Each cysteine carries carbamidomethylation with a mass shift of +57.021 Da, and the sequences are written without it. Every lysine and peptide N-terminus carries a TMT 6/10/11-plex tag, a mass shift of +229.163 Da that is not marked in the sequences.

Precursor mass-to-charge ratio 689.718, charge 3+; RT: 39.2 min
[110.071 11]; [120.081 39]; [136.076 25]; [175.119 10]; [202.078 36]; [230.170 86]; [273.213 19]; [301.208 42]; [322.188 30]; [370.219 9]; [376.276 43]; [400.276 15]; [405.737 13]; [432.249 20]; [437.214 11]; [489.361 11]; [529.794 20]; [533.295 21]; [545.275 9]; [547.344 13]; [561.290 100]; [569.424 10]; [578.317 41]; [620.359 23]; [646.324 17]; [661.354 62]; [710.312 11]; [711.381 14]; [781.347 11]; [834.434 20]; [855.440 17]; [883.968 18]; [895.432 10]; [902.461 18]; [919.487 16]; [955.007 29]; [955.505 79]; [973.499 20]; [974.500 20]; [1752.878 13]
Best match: unassigned
Precursor neutral mass: 2066.132 Da

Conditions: Taxon: Chryseobacterium sp. P567. Conditions of this sample: strain: WX1; material: cells; time: 24 h; medium: doxycycline degradation medium. Cleaved with trypsin. Data were collected with HCD fragmentation on Orbitrap Exploris 480.